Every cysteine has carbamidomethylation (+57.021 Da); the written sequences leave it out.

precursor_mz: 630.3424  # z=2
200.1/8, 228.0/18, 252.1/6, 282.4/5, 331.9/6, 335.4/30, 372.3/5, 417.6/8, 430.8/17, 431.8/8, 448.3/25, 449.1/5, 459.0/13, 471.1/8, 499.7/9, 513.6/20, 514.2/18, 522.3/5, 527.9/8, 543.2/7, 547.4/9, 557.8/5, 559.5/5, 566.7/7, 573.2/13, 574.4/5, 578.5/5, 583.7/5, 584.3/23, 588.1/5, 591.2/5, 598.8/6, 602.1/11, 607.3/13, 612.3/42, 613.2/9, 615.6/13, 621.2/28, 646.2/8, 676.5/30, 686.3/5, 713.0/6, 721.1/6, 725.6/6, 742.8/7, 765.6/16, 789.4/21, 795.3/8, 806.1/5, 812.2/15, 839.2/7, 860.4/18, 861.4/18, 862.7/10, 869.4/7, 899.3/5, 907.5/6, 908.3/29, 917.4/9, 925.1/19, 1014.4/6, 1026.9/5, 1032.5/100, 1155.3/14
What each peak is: 200.1 (a2), 228.0 (b2), 335.4 (y3), 448.3 (y4), 449.1 (y4+i), 471.1 (b4), 547.4 (y5), 573.2 (y10(2+)), 584.3 (b5), 621.2 (p-H2O(2+)), 676.5 (y6), 789.4 (y7), 795.3 (b7-NH3), 812.2 (b7), 907.5 (b8-H2O), 917.4 (y8), 1014.4 (y9-H2O), 1032.5 (y9)
Likeliest peptide: NLDQLEVLSTK (near certain)
PTMs: none
Molecular formula: C54H94N14O20
Calculated mass: 1258.6769 Da
Explained intensity: 44%
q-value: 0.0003
Protein match: Nuclear pore protein (Os03g0349000, A0A8J8XSH5)
Protein positions: 45-55
Species: Oryza sativa
Residues whose order the peaks leave open: S9-K11

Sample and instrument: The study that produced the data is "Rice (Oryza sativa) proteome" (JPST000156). The sample was obtained from Oryza sativa. Tryptic digests of cultured rice cell proteins, optionally fractionated by SCX or IEF; nanoLC-MS/MS on an LTQ Orbitrap hybrid ion trap-orbitrap. Proteolysis was carried out with trypsin. Instrument: LTQ Orbitrap. Expect fragment mass errors of up to 0.5 m/z.